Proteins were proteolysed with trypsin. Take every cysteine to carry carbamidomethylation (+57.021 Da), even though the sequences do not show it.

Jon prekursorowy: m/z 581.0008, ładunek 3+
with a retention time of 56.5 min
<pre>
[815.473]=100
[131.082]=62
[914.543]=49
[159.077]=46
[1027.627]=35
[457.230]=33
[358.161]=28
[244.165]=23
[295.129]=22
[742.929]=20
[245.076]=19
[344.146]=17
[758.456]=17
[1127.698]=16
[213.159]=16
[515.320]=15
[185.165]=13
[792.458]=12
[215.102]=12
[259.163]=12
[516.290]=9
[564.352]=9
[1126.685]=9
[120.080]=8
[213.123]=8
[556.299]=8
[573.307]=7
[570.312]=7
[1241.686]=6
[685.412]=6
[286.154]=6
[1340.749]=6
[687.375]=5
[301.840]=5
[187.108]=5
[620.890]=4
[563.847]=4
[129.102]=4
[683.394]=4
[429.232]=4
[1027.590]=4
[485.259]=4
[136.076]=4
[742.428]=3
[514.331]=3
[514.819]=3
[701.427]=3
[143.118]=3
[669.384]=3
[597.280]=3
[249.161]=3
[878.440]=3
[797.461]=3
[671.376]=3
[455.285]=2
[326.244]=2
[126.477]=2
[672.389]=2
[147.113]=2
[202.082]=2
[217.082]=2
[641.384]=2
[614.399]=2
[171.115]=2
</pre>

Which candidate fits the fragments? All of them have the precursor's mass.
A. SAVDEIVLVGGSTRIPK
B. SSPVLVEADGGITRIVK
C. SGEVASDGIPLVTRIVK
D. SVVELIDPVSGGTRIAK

The answer is SAVDEIVLVGGSTRIPK, option A. Matched ions (b and y): 12 for A, 1 for B, 1 for C and 3 for D.

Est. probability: 99%
What each peak is: 129.102: y1-H2O+, 131.082: a2+, 143.118: int AV-CO, 147.113: y1+, 159.077: b2+, 171.115: int AV, 185.165: int IV-CO, 187.108: int VD-CO, 202.082: int GGS, 213.159: int IV, 215.102: int VD, 217.082: int DE-CO, 244.165: y2+, 245.076: int DE, 326.244: int IVL, 344.146: int VDE, 358.161: int DEI, 455.285: int EIVL, 457.230: int VDEI, 563.847: y11++, 614.399: y5+, 701.427: y6+, 742.428: y14++, 758.456: y7+, 797.461: y8-H2O+, 815.473: y8+, 914.543: y9+, 1027.627: y10+, 1126.685: y11+